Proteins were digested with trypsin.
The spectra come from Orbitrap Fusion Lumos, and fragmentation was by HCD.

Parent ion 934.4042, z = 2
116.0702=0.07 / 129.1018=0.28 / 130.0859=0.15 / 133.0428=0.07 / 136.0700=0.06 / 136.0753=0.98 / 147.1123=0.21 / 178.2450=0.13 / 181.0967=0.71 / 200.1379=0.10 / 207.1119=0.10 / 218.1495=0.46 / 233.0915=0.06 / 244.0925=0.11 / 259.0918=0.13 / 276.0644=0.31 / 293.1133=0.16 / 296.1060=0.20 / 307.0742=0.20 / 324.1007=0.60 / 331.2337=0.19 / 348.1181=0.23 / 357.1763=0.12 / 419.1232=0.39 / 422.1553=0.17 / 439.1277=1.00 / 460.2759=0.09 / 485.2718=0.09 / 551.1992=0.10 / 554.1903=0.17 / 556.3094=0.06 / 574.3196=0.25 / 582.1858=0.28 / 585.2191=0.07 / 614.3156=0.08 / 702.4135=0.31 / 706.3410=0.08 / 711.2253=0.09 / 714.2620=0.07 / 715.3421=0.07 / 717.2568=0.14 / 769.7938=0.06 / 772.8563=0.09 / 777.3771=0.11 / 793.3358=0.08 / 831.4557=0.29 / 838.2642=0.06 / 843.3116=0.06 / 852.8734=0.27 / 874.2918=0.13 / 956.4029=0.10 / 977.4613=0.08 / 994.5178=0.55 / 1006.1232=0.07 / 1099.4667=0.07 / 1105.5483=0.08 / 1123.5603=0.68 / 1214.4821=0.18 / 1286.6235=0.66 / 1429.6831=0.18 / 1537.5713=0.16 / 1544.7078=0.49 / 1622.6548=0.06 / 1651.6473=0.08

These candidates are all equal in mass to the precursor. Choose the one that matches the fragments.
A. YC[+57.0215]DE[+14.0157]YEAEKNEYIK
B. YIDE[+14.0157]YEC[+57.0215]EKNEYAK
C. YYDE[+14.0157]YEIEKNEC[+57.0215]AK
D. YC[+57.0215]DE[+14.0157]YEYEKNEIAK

Answer: D, YC[+57.0215]DE[+14.0157]YEYEKNEIAK. How many b and y ions does each candidate match? 13 for A, 3 for B, 4 for C and 20 for D.

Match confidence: 0.90
Peak assignments:
mz,ion
147.11,y1
218.15,y2
331.23,y3
460.28,y4
574.32,y5
702.41,y6
831.46,y7
994.52,y8
1123.56,y9
1286.62,y10
1429.68,y11
715.34,y11++
1544.71,y12
772.86,y12++
852.87,y13++
324.10,b2
439.13,b3
582.19,b4
874.29,b6
1537.57,b11
129.10,y1-H2O
130.09,y1-NH3
200.14,y2-H2O
556.31,y5-H2O
1105.55,y9-H2O
706.34,y11-H2O++
296.11,a2
554.19,a4
244.09,NE internal
259.09,DE[+14.0157] internal
276.06,C[+57.0215]D internal
293.11,YE internal
357.18,NEI internal
419.12,C[+57.0215]DE[+14.0157] internal
422.16,DE[+14.0157]Y internal
485.27,KNEI internal
551.20,DE[+14.0157]YE internal
585.22,YEYE internal
133.04,imm(C(cam))
136.08,imm(Y)